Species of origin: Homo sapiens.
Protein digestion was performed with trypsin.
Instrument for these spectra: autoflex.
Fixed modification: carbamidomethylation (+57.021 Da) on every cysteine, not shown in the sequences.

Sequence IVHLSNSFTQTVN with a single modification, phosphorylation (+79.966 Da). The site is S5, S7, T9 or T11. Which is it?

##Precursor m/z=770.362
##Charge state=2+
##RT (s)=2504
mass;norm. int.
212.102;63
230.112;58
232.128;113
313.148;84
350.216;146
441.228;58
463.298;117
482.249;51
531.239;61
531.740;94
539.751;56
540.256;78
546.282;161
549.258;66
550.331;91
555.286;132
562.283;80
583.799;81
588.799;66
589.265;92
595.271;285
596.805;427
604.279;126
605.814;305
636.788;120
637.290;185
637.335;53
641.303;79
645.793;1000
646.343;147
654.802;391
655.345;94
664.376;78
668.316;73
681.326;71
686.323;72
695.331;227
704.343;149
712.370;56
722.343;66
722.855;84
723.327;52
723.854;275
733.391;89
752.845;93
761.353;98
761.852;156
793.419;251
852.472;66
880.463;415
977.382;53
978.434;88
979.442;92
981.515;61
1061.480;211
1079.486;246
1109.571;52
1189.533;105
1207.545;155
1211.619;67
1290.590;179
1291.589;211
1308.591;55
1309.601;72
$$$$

The site of modification is S7; the peptide is IVHLSNS(+79.97)FTQTVN. Judged by b5+ at 550.331 and b6+ at 664.376, the fit is to S7 and not to S5. Supporting ion data: y5+ at 562.283 and b8+ at 978.434. Fit: S7, not T9. A modification at S7 accounts for b10++ at 604.279, b9+ at 1079.486 and b10+ at 1207.545, whereas one at T11 does not.

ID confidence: near certain
Assignments: 232.128 y2+, 562.283 y5+, 350.216 b3+, 463.298 b4+, 550.331 b5+, 664.376 b6+, 978.434 b8+, 1079.486 b9+, 540.256 b9++, 1207.545 b10+, 604.279 b10++, 1308.591 b11+, 654.802 b11++, 704.343 b12++, 979.442 y9-H3PO4+, 733.391 b7-H3PO4+, 880.463 b8-H3PO4+, 981.515 b9-H3PO4+, 1061.480 b9-H2O+, 531.239 b9-H2O++, 531.740 b9-NH3++, 1109.571 b10-H3PO4+, 1189.533 b10-H2O+, 555.286 b10-H3PO4++, 595.271 b10-H2O++, 1290.590 b11-H2O+, 605.814 b11-H3PO4++, 645.793 b11-H2O++, 655.345 b12-H3PO4++, 695.331 b12-H2O++, 761.353 p-H2O++, 761.852 p-NH3++, 212.102 int. TQ-H2O, 230.112 int. TQ, 1291.589 b11-H2O+ iso1, 1309.601 b11+ iso1